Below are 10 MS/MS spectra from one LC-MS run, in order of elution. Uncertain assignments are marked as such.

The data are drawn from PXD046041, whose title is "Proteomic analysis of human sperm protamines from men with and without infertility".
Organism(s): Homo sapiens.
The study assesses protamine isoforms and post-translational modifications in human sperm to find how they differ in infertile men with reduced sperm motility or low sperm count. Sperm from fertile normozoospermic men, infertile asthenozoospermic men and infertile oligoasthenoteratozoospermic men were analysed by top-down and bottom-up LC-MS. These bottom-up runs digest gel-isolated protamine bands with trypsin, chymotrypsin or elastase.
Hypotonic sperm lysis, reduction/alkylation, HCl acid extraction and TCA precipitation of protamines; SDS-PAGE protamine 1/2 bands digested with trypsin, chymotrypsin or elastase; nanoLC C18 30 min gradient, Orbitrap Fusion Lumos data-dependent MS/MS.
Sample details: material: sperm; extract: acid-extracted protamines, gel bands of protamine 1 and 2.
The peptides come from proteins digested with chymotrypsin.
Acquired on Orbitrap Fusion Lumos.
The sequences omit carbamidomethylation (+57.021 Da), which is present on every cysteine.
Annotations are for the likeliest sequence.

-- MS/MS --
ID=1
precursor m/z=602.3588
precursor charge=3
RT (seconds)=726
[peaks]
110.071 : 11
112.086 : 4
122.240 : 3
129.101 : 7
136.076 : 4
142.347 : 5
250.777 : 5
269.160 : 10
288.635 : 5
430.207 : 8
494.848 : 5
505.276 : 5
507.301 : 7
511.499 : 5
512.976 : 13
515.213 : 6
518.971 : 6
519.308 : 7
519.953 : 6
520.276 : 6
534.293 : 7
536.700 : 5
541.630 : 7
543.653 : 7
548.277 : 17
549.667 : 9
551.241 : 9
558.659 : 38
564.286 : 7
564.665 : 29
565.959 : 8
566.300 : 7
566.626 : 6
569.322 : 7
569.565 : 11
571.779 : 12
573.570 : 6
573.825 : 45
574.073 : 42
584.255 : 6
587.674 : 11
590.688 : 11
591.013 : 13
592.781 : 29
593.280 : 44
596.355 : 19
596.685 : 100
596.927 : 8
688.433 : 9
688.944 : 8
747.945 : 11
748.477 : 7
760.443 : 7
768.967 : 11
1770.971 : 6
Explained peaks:
- 110.07: imm(H)
- 112.09: imm(R-NH3)
- 269.16: y2
- 430.21: b4
- 549.67: y13 3+
- 596.36: precursor-H2O 3+
- 596.69: precursor-NH3 3+
- 688.43: y11 2+
- 748.48: y6
- 760.44: b13-NH3 2+
- 768.97: b13 2+
Peptide: ASRDNKKTRIIPRHL
Assignment confidence: uncertain
Precursor neutral mass: 1804.055 Da

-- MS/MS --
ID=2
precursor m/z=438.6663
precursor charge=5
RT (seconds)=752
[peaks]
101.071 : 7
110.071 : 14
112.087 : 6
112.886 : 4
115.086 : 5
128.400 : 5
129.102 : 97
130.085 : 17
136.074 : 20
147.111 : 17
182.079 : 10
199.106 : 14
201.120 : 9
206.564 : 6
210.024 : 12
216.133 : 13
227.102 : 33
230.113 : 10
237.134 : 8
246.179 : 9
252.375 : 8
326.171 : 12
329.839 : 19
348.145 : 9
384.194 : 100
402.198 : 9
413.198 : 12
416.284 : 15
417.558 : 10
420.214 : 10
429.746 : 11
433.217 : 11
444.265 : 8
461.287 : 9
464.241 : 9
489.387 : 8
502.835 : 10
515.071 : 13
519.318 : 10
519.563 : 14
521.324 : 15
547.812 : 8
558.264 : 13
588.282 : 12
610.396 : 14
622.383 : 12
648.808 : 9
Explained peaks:
- 129.10: y1-H2O
- 130.09: y1-NH3
- 147.11: y1
- 199.11: a2
- 227.10: b2
- 230.11: int. GAT
- 246.18: y2
- 326.17: b3
- 413.20: b4
- 416.28: y4
- 420.21: b9-H2O 2+
- 461.29: int. KKGF
- 502.84: y9 2+
- 521.32: y15 3+
- 610.40: y11 2+
Peptide: PEVSSKGATISKKGFKKAVVK
Assignment confidence: probable
Elemental formula: C99H173N27O28 | Calculated mass: 2188.2943 Da | Protein's organism: Homo sapiens | Precursor neutral mass: 2188.295 Da | Residues whose order the peaks leave open: P1-E2, S5-K6, G7-I10, S11-K12, K13-K17, A18-V19

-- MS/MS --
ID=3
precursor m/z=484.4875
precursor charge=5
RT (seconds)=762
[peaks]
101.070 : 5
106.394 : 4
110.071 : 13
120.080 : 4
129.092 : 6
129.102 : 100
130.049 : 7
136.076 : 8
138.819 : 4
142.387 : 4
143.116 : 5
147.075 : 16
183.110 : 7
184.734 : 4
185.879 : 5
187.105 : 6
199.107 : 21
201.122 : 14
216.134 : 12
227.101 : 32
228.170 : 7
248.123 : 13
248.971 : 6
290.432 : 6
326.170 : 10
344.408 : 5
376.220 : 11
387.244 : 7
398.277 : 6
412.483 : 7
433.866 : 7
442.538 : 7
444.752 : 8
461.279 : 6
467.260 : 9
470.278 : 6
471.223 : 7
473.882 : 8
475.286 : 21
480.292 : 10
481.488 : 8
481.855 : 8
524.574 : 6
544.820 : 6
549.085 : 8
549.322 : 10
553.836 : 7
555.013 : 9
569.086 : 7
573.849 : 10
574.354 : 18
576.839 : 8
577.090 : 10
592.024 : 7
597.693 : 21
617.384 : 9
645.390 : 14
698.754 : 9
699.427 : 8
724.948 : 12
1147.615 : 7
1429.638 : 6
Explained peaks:
- 101.07: imm(Q)
- 120.08: imm(F)
- 130.05: y1-NH3
- 147.08: y1
- 199.11: a2
- 227.10: b2
- 248.12: y2
- 326.17: b3
- 376.22: y3
- 387.24: y7 2+
- 398.28: int. KAVV
- 475.29: y4
- 544.82: y10-NH3 2+
- 555.01: y15 3+
- 574.35: y5
- 597.69: y17 3+
- 617.38: y11 2+
- 645.39: y6
- 724.95: y13 2+
Peptide: PEVSSKGATISKKGFKKAVVKTQ
Assignment confidence: secure
Elemental formula: C108H188N30O32 | Calculated mass: 2417.4006 Da | Protein's organism: Homo sapiens | Precursor neutral mass: 2417.401 Da | Residues whose order the peaks leave open: P1-E2, S4-K6, G7-A8, T9-I10, S11-K12, K13-K16

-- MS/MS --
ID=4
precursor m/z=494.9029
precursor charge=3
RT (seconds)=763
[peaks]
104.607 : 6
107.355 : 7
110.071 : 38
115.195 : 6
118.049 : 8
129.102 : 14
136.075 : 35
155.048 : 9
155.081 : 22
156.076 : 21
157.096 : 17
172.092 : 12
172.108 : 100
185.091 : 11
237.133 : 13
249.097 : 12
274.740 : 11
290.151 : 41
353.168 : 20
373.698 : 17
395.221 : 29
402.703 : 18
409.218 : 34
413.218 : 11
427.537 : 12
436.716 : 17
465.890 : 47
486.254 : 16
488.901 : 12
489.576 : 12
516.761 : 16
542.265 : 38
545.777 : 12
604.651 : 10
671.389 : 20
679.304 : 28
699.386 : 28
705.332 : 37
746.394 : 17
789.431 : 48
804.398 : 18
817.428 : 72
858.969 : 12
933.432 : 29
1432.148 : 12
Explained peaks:
- 110.07: imm(H)
- 136.08: imm(Y)
- 156.08: y1
- 157.10: a2
- 185.09: b2
- 353.17: y5 2+
- 402.70: y6 2+
- 413.22: y3
- 465.89: y11 3+
- 488.90: precursor-H2O 3+
- 516.76: y8 2+
- 542.27: y4
- 679.30: b6
- 705.33: y5
- 804.40: y6
- 933.43: y7
Peptide: SPEHVEVYERTH
Assignment confidence: secure
Elemental formula: C64H95N19O22 | Calculated mass: 1481.6899 Da | Protein's organism: Homo sapiens | Precursor neutral mass: 1481.687 Da | Residues whose order the peaks leave open: E3-H4, R10-T11

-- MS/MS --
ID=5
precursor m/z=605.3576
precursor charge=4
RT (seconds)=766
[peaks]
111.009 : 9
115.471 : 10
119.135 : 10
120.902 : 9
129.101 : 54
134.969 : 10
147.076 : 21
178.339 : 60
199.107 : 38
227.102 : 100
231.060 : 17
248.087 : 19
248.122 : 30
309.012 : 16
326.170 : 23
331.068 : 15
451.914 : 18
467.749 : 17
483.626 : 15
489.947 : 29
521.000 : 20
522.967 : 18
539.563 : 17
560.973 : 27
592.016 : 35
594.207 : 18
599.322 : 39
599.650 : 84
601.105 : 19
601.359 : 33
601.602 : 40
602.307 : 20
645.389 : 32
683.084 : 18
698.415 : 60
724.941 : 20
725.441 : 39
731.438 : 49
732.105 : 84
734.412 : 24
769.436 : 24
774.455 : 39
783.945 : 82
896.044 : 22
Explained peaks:
- 147.08: y1
- 199.11: a2
- 227.10: b2
- 248.12: y2
- 326.17: b3
- 592.02: b17 3+
- 601.11: precursor-NH3 4+
- 601.36: precursor-NH3 4+ M+1
- 645.39: y6
- 698.42: y20 3+
- 724.94: y13 2+
- 731.44: y21 3+
- 774.46: y22 3+
- 896.04: y17 2+
Peptide: PEVSSKGATISKKGFKKAVVKTQ
Assignment confidence: probable
Elemental formula: C108H188N30O32 | Calculated mass: 2417.4006 Da | Protein's organism: Homo sapiens | Precursor neutral mass: 2417.401 Da | Residues whose order the peaks leave open: S4-K6, G7-I10, S11-K17, A18-K21

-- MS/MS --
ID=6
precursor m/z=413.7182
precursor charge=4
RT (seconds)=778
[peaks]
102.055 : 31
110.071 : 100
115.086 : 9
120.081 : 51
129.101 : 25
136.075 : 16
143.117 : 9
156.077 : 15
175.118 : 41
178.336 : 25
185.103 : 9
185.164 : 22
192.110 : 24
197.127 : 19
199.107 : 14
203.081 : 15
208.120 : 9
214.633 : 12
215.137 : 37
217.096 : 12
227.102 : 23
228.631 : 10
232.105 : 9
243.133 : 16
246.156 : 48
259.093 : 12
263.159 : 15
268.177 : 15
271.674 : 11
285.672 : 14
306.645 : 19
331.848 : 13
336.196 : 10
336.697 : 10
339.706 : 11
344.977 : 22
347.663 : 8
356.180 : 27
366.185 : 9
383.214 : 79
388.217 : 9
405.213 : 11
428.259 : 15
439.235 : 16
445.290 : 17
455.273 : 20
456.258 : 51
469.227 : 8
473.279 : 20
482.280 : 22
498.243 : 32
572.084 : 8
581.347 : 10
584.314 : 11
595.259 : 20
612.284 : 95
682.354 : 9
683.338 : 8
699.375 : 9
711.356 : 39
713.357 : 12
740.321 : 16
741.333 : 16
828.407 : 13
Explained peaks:
- 102.06: imm(E)
- 110.07: imm(H)
- 175.12: y1
- 192.11: y3 2+
- 199.11: int. PE-CO
- 215.14: int. EL-CO
- 227.10: int. PE
- 228.63: b4-NH3 2+
- 243.13: int. EL
- 246.16: y2
- 259.09: int. EE
- 268.18: b2-NH3
- 285.67: b5 2+
- 306.65: y5 2+
- 347.66: y6-NH3 2+
- 356.18: y6 2+
- 366.19: y3-NH3
- 383.21: y3
- 445.29: a4
- 455.27: b4-H2O
- 456.26: b4-NH3
- 469.23: int. PEEL
- 473.28: b4
- 498.24: y4
- 595.26: y5-NH3
- 612.28: y5
- 682.35: b6-NH3
- 699.38: b6
- 711.36: y6
- 828.41: b7
Peptide: KRTSPEELVNDHAR
Assignment confidence: secure
Elemental formula: C68H114N24O24 | Calculated mass: 1650.8438 Da | Precursor neutral mass: 1650.844 Da | Residues whose order the peaks leave open: K1-S4

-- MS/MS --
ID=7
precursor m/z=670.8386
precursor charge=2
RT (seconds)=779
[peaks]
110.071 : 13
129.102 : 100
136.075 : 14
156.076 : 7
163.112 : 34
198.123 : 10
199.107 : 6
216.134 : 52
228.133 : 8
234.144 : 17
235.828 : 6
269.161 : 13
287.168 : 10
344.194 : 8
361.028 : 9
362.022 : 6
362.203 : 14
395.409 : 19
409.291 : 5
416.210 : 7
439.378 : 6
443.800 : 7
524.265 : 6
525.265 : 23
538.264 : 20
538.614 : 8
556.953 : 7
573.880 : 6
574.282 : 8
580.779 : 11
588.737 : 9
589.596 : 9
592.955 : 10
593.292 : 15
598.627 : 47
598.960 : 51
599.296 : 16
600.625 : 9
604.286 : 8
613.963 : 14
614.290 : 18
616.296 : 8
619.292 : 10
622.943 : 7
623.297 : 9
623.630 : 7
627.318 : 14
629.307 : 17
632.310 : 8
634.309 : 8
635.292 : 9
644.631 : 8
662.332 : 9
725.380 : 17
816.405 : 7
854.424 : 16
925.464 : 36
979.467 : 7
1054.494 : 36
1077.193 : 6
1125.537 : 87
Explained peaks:
- 129.10: y1-H2O
- 136.08: imm(Y)
- 198.12: b2-H2O
- 199.11: b2-NH3
- 216.13: b2
- 234.14: y2
- 269.16: b3-H2O
- 287.17: b3
- 344.19: y3-H2O
- 362.20: y3
- 416.21: b4
- 525.27: y4
- 616.30: b6
- 627.32: y11 2+
- 662.33: precursor-NH3 2+
- 725.38: y6
- 816.41: b8
- 854.42: y7
- 925.46: y8
- 979.47: b9
- 1054.49: y9
- 1125.54: y10
Peptide: SKAEAESLYQSK
Assignment confidence: probable
Elemental formula: C57H93N15O22 | Calculated mass: 1339.6620 Da | Precursor neutral mass: 1339.663 Da | Residues whose order the peaks leave open: S7-L8, S11-K12

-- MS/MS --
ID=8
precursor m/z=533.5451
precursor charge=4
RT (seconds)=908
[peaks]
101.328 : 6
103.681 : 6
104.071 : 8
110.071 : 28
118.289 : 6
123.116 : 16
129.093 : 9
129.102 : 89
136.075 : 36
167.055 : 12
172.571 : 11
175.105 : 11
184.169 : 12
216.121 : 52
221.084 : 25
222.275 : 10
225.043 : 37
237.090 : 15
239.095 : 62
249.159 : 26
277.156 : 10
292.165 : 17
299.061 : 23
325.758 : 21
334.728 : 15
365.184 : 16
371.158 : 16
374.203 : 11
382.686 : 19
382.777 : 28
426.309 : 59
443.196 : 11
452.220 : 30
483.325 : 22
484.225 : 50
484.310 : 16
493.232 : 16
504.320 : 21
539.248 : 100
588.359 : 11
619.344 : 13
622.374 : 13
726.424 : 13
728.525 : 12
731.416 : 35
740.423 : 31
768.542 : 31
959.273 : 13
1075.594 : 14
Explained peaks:
- 110.07: imm(H)
- 136.08: imm(Y)
- 237.09: y2
- 249.16: a2
- 277.16: b2
- 365.18: y3
- 371.16: int. PDTG
- 374.20: int. SSKA
- 452.22: y4
- 504.32: b4
- 539.25: y5
- 731.42: b13-H2O 2+
- 740.42: b13 2+
Peptide: IYKVLKQVHPDTGISSKAM[Oxidation]
Assignment confidence: probable
Elemental formula: C95H159N25O28S | Calculated mass: 2130.1507 Da | Protein's organism: Homo sapiens | Precursor neutral mass: 2130.151 Da | Residues whose order the peaks leave open: I1-Y2, K3-V4, L5-G13, A18-M19

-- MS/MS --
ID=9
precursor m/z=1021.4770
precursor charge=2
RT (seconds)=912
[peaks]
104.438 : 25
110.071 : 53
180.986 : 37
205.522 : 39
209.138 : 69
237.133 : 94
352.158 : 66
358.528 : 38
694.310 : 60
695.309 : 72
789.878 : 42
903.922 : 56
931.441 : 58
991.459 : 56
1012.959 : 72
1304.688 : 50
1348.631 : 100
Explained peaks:
- 110.07: imm(H)
- 209.14: a2
- 237.13: b2
- 352.16: b3
- 694.31: b6
- 695.31: b11 2+
- 1012.96: precursor-NH3 2+
- 1348.63: y10
Peptide: HVDINDHDWTRKSQQY
Assignment confidence: probable
Elemental formula: C88H128N28O29 | Calculated mass: 2040.9402 Da | Protein's organism: Homo sapiens | Precursor neutral mass: 2040.939 Da | Residues whose order the peaks leave open: H1-V2, I4-D6, H7-R11, K12-Y16

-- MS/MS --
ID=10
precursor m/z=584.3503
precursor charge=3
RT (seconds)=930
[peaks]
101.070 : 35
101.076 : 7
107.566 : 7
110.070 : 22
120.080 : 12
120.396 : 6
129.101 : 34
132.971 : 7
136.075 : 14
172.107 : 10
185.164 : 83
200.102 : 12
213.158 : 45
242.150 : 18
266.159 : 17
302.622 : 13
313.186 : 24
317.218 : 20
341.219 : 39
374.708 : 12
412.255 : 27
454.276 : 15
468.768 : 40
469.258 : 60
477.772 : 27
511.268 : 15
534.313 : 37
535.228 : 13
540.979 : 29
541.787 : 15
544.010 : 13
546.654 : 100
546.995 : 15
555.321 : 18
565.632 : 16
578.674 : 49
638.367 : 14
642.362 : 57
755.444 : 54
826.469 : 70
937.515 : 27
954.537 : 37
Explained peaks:
- 101.07: imm(Q)
- 110.07: imm(H)
- 120.08: b2-NH3 2+
- 172.11: b3 2+
- 185.16: int. LV-CO
- 200.10: int. QA
- 213.16: int. LV
- 242.15: int. QL
- 266.16: int. HK
- 313.19: int. LQA
- 317.22: y3
- 341.22: int. QLV
- 412.26: int. VLQA
- 454.28: y4
- 468.77: y9-H2O 2+
- 469.26: y9-NH3 2+
- 477.77: y9 2+
- 534.31: y10 2+
- 555.32: y5
- 642.36: y6
- 755.44: y7
- 826.47: y8
- 937.52: y9-NH3
- 954.54: y9
Peptide: RVSQLVLQAISTHKGL with an M+1 precursor
Assignment confidence: secure
Elemental formula: C77H136N24O22 | Calculated mass: 1749.0261 Da | Protein's organism: Homo sapiens | Precursor neutral mass: 1750.029 Da (M+1 peak) | Residues whose order the peaks leave open: R1-S3, Q4-V6, K14-L16